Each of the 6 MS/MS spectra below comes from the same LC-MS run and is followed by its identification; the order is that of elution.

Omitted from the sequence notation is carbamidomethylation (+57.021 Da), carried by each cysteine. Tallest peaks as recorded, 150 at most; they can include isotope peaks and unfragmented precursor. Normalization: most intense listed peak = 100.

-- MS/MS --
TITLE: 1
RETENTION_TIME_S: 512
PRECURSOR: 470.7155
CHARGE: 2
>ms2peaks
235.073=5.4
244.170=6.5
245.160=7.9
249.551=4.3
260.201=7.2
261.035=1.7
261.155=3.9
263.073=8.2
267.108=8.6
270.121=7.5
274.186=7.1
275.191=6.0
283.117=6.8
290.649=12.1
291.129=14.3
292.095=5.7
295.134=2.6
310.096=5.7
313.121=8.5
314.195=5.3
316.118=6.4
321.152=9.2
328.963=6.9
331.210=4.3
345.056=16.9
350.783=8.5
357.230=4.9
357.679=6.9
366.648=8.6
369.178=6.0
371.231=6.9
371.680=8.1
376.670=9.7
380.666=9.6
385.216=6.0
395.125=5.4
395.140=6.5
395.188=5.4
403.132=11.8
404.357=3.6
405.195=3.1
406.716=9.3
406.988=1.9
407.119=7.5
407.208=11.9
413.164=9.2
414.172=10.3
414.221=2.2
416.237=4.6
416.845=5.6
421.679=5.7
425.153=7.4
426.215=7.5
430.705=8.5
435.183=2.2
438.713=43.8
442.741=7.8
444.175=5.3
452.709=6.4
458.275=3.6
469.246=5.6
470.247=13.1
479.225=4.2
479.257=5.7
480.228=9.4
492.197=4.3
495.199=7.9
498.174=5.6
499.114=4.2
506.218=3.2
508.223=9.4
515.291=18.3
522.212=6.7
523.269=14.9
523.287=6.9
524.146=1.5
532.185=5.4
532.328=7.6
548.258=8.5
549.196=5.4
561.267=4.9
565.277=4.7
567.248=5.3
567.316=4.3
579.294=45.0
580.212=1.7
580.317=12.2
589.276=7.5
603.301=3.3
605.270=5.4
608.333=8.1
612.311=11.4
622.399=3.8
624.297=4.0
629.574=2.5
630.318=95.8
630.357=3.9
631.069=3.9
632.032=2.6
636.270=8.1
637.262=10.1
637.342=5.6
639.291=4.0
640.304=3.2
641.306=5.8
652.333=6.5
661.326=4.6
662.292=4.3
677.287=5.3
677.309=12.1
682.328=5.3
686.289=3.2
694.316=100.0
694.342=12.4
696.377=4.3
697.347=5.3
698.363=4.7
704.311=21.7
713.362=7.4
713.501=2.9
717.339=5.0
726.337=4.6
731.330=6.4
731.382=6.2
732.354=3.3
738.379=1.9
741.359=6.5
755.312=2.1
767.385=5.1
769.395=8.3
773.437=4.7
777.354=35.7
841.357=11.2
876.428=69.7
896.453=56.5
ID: VM[Oxidation]DGTM[Oxidation]VR
Estimated confidence: fairly confident, 90%
Molecular formula: C36H65N11O14S2
Bond coverage: 4 of 7
Species: Brucella abortus
Observed mass: 939.416 Da
Labelled peaks: 274.186: y_2, 579.294: y_5, 694.316: y_6, 841.357: y_7, 458.275: y_4-CH4SO, 515.291: y_5-CH4SO, 630.318: y_6-CH4SO, 677.287: y_6-NH3, 777.354: y_7-CH4SO, 438.713: p-CH4SO++

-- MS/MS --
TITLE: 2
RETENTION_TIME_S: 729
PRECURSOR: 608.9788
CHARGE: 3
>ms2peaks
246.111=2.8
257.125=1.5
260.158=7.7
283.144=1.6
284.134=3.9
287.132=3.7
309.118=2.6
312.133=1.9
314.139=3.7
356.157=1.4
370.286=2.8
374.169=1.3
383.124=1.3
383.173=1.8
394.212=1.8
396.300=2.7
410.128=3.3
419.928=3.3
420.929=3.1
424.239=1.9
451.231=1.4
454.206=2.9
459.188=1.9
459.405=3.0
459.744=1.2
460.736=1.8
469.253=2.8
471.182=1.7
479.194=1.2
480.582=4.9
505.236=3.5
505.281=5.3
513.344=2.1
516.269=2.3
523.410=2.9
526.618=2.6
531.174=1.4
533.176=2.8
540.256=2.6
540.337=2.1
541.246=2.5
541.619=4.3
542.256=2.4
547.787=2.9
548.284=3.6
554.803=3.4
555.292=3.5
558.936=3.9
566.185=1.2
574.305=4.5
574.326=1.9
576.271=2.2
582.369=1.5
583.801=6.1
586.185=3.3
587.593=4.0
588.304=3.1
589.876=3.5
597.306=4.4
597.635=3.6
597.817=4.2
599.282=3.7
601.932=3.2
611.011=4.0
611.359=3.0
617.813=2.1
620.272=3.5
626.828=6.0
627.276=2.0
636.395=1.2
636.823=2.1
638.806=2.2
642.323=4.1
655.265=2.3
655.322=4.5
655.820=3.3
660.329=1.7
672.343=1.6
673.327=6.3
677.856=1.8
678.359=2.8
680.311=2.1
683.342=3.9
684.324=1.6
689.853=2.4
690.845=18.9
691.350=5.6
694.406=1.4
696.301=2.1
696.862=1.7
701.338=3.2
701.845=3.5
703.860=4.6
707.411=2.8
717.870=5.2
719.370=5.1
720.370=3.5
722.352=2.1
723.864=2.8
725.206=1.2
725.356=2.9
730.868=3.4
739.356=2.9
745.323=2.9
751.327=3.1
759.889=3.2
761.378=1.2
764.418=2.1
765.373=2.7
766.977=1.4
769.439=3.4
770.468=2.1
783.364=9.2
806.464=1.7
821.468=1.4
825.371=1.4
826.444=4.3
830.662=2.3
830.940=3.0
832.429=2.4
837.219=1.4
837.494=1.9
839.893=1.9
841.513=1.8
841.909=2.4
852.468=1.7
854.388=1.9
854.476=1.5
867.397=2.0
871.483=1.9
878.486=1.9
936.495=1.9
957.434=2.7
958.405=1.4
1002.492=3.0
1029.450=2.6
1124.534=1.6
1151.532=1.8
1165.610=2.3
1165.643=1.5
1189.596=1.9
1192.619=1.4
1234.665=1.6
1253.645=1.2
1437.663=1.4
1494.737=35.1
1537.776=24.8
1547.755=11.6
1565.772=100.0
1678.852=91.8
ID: KKPNAPANDASASGAGGAIQ
Estimated confidence: confident, 99%
Molecular formula: C75H125N25O28
Bond coverage: 13 of 19
Species: Brucella abortus
Observed mass: 1823.915 Da
Labelled peaks: 260.158: y_2, 516.269: y_6, 660.329: y_8, 636.395: b_6, 707.411: b_7, 821.468: b_8, 936.495: b_9, 547.787: b_11++, 1165.610: b_12, 626.828: b_13++, 655.322: b_14++, 690.845: b_15++, 719.370: b_16++, 1494.737: b_17, 1565.772: b_18, 1678.852: b_19, 642.323: y_8-H2O, 574.305: b_12-H2O++, 617.813: b_13-H2O++, 739.356: b_17-NH3++, 1547.755: b_18-H2O, 830.940: b_19-H2O++, 1537.776: a_18, 246.111: int. SAS, 257.125: int. AGGA, 451.231: int. PNAPA, 548.284: b_11++ isotope, 655.820: b_14++ isotope, 691.350: b_15++ isotope

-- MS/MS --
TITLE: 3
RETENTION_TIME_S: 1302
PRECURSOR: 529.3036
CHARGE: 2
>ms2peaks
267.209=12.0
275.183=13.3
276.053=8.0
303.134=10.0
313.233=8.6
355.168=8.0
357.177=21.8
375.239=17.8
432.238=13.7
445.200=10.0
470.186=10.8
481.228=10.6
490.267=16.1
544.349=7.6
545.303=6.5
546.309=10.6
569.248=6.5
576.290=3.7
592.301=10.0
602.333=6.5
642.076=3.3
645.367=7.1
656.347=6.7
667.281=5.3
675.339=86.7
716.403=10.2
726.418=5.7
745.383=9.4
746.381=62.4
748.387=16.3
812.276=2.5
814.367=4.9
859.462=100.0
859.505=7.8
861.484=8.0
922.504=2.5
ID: VVIAGQDVTR
Estimated confidence: confident, 99%
Molecular formula: C45H80N14O15
Bond coverage: 5 of 9
Species: Brucella abortus
Observed mass: 1056.593 Da
Labelled peaks: 375.239: y_3, 490.267: y_4, 675.339: y_6, 746.381: y_7, 859.462: y_8

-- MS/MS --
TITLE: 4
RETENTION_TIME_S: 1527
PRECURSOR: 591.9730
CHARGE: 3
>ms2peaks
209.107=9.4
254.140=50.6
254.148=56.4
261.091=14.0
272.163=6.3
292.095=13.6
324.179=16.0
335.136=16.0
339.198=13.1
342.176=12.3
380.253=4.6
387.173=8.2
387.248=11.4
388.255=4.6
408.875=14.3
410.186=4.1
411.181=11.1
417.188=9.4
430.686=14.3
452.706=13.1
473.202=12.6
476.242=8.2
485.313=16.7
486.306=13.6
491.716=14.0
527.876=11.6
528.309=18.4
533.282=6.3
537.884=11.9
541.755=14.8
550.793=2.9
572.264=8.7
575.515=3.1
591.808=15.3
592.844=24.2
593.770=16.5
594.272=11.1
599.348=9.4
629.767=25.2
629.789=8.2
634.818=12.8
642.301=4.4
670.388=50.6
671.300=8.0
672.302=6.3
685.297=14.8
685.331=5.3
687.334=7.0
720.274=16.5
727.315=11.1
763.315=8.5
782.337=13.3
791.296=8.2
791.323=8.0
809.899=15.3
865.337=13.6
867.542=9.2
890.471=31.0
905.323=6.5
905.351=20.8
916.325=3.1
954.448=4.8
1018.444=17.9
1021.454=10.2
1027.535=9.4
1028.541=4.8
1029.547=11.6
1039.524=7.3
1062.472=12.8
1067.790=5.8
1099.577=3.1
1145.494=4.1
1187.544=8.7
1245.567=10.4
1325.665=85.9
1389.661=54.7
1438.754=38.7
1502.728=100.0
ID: GTLLGSM[Oxidation]AHGYANPAAVK
Estimated confidence: fairly confident, 90%
Molecular formula: C77H124N22O24S
Bond coverage: 7 of 17
Species: Brucella abortus
Observed mass: 1772.897 Da
Labelled peaks: 485.313: y_5, 599.348: y_6, 670.388: y_7, 890.471: y_9, 1027.535: y_10, 1389.661: y_14, 1502.728: y_15, 272.163: b_3, 1325.665: y_14-CH4SO, 1438.754: y_15-CH4SO, 254.148: b_3-H2O, 292.095: int. GSM[Oxidation], 1028.541: y_10 isotope

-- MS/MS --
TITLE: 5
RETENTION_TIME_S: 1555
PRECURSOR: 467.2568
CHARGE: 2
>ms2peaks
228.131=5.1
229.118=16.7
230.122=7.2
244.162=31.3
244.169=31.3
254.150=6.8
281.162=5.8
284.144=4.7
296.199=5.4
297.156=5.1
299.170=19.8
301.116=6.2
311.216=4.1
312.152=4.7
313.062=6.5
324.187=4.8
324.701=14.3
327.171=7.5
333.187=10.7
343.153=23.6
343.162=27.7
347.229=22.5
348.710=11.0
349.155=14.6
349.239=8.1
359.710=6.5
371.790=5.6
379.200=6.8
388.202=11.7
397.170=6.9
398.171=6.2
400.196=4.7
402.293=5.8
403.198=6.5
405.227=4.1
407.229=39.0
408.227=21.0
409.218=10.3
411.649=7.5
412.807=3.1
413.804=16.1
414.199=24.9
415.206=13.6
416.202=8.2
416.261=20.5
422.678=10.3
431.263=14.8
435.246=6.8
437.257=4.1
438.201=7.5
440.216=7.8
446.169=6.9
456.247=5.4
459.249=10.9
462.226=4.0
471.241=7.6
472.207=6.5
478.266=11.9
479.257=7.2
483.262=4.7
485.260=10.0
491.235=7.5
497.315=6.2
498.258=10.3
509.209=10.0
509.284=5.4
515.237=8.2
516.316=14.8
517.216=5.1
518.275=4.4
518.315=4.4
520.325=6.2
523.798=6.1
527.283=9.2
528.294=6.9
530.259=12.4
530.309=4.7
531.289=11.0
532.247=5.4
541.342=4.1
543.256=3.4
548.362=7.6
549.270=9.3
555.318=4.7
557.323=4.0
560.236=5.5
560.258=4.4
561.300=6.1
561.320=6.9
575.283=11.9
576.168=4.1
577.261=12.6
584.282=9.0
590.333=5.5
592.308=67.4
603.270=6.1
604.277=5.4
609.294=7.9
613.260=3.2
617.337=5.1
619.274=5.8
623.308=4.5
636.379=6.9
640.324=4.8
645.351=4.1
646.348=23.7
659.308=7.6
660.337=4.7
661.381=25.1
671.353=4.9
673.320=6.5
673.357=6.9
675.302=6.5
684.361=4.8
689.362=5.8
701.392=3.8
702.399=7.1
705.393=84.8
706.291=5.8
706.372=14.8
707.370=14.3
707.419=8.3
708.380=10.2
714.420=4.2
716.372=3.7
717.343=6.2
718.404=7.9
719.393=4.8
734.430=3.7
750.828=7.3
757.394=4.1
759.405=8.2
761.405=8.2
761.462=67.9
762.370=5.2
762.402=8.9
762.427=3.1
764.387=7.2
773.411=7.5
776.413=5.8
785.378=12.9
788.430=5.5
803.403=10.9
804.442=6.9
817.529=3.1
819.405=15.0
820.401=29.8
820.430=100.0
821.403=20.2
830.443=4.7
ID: LDLNAYPK
Estimated confidence: confident, 99%
Molecular formula: C43H68N10O13
Bond coverage: 5 of 7
Species: Brucella abortus
Observed mass: 932.499 Da
Labelled peaks: 244.162: y_2, 407.229: y_3, 478.266: y_4, 592.308: y_5, 705.393: y_6, 229.118: b_2, 456.247: b_4, 527.283: b_5, 575.283: y_5-NH3, 673.320: b_6-NH3, 299.170: int. LNA, 343.162: int. DLN, 414.199: int. DLNA, 415.206: int. DLNA isotope

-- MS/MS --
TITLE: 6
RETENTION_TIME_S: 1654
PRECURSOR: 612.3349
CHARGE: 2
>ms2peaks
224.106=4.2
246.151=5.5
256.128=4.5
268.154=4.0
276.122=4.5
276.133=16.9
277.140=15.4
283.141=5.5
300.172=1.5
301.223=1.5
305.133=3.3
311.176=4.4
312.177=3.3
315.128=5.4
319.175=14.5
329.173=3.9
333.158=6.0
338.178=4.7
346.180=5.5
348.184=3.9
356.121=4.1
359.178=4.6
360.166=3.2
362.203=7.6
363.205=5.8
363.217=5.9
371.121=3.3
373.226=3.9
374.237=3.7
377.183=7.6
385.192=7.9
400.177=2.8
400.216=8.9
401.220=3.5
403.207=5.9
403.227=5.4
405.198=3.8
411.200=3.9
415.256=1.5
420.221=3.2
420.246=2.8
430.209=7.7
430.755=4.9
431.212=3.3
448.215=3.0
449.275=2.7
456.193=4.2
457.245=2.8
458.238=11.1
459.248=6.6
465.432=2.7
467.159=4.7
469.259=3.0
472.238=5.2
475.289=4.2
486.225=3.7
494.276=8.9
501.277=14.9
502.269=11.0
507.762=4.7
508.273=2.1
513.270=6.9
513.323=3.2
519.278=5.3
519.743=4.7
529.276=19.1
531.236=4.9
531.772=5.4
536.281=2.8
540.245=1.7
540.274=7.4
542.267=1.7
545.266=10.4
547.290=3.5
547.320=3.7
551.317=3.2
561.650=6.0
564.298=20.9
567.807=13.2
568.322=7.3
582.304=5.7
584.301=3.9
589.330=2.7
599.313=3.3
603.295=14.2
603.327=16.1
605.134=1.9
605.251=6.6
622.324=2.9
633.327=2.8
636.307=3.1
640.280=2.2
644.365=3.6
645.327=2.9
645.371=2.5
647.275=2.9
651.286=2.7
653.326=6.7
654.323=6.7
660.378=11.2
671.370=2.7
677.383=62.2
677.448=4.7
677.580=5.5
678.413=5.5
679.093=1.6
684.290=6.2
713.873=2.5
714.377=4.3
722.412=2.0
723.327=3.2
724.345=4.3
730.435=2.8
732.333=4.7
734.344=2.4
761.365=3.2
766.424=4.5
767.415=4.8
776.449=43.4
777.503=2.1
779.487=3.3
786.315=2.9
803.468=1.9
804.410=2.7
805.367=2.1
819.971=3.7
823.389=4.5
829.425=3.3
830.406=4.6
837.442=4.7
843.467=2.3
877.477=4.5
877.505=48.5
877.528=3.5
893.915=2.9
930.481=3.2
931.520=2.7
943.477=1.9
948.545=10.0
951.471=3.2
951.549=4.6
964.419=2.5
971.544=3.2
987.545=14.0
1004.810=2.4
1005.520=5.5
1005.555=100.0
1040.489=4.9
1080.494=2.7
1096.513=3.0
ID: AFGATVITTAGSK
Estimated confidence: confident, 99%
Molecular formula: C54H90N14O18
Bond coverage: 7 of 12
Species: Brucella abortus
Observed mass: 1222.655 Da
Labelled peaks: 362.203: y_4, 564.298: y_6, 677.383: y_7, 776.449: y_8, 877.505: y_9, 948.545: y_10, 1005.555: y_11, 276.133: b_3, 448.215: b_5, 547.290: b_6, 660.378: b_7, 931.520: y_10-NH3, 987.545: y_11-H2O, 494.276: y_11-H2O++, 567.807: y_12-H2O++, 430.209: b_5-H2O, 529.276: b_6-H2O, 603.327: p-H2O++, 377.183: int. FGAT, 415.256: int. TVIT, 431.212: b_5-H2O isotope
Probably co-isolated: EGDSALLDYSR, 2+, precursor 613.29. Ions: 540.245: y_4, 653.326: y_5, 837.442: y_7, 964.419: b_9

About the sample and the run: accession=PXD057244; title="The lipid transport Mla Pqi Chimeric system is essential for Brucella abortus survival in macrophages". The sample material stems from Brucella abortus. Sample details: material: cell lysate; extract: Strep-tag affinity pull-down of MpcA (MagStrep XT beads). For digestion, trypsin was used. Source instrument: timsTOF Pro.